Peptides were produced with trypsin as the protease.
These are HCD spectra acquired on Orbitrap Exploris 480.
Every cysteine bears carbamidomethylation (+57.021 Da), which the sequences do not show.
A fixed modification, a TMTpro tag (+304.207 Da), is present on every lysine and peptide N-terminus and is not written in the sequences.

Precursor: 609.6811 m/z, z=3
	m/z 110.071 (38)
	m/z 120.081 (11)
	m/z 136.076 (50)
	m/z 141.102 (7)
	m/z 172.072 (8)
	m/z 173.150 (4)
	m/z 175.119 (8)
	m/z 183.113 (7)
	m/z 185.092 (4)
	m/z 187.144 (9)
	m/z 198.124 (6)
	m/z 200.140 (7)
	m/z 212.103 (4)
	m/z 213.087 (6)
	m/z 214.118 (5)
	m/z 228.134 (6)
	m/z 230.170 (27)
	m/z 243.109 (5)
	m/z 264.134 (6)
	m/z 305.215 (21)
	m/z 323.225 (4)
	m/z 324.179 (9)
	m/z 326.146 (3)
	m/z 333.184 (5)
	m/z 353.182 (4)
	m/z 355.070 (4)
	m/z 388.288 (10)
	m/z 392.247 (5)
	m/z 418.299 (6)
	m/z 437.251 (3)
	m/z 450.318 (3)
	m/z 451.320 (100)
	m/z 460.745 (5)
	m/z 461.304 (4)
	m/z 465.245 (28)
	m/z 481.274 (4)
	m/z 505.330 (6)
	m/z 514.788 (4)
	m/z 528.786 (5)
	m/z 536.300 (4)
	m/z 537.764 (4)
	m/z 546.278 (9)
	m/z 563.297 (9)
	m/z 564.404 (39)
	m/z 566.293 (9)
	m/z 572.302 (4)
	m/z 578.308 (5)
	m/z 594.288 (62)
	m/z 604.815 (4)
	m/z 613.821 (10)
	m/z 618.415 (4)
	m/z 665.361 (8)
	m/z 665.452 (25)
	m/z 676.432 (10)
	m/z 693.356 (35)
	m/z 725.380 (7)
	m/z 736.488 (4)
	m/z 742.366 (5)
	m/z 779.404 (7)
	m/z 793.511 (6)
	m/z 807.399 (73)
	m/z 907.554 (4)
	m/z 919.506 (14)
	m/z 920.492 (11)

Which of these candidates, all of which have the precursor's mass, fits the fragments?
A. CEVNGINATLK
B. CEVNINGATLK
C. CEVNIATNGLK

Best fit: B

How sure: very strong, 99%
Fragment assignments: 172.072 int. NG, 200.140 int. NI-CO, 214.118 int. VN, 228.134 int. NI, 243.109 int. NGA, 305.215 cleaved tag, 437.251 a1, 451.320 y1, 465.245 b1, 564.404 y2, 566.293 a2, 594.288 b2, 665.361 a3, 665.452 y3, 693.356 b3, 736.488 y4, 779.404 a4, 793.511 y5, 807.399 b4, 907.554 y6, 920.492 b5